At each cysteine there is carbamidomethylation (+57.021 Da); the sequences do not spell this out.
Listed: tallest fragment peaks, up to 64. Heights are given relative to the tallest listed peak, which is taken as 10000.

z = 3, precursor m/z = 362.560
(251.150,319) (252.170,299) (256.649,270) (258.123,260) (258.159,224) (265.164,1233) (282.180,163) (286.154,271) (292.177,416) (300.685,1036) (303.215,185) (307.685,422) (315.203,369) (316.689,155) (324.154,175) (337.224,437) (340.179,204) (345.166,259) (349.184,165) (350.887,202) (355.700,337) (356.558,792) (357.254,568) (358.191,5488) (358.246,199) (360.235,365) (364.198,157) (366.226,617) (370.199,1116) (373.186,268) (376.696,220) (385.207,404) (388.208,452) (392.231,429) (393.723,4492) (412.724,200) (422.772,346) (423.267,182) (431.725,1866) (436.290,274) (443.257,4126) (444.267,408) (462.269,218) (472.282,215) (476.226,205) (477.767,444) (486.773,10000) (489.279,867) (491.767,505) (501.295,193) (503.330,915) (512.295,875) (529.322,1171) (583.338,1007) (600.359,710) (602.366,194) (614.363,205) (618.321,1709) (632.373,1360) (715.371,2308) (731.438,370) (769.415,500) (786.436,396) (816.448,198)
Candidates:
1. QLLVESLRK, probability 0.90
PTMs: none
Formula: C48H88N14O14
Calculated mass: 1084.6604 Da
Share of listed intensity explained: 14%
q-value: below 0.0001
Measured neutral mass: 1084.658 Da
Residues whose order the peaks leave open: Q1-L2, S6-L7, R8-K9
Fragment matches:
- 632.373: y5
- 583.338: b5
- 503.330: y4
- 356.558: precursor-H2O+++
- 366.226: y6++
- 337.224: b3-H2O
- 307.685: y5-H2O++
- 731.438: y6
- 422.772: y7++
- 252.170: y4++
- 436.290: b4-H2O
- 614.363: y5-H2O
- 303.215: y2
- 282.180: y7+++
- 316.689: y5++

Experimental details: The sample was obtained from Myxococcus xanthus DK 1622. The sample: strain: DK1622 background; material: cells. Proteolysis was carried out with trypsin. The peptide ions were fragmented by HCD; the mass spectrometer was Orbitrap Exploris 480.